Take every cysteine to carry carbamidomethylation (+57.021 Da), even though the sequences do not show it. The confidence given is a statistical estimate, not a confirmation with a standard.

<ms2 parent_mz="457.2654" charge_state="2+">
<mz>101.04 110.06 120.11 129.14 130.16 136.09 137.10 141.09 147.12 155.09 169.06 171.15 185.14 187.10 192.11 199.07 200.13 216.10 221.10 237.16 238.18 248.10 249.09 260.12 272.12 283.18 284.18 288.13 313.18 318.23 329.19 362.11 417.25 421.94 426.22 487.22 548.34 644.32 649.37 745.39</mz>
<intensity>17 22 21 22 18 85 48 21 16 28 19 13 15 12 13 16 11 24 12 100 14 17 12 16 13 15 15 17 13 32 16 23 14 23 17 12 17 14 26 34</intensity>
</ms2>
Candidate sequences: {"APTNIVYK(+8.01)": "99%"}
Modifications: a heavy SILAC label on K8
Molecular formula: C36[13C]6H68N8[15N]2O12
Mass error: +0.3 ppm
Explained intensity: 30%
Bond coverage: 6 of 7
From protein: Replication protein A 32 kDa subunit (RPA2, P15927)
Protein positions: 86-93
Precursor neutral mass: 912.516 Da
Marked peaks:
136.09: imm Y
141.09: a2
155.09: y1
169.06: b2
318.23: y2
417.25: y3
421.94: y7^2+
644.32: y5
745.39: y6

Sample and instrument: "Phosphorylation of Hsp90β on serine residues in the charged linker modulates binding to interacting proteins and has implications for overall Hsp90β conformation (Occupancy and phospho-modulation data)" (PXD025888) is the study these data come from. Species: Homo sapiens. Analysis was carried out on Orbitrap Fusion. Low-resolution MS/MS; allow 0.5 m/z on fragment masses.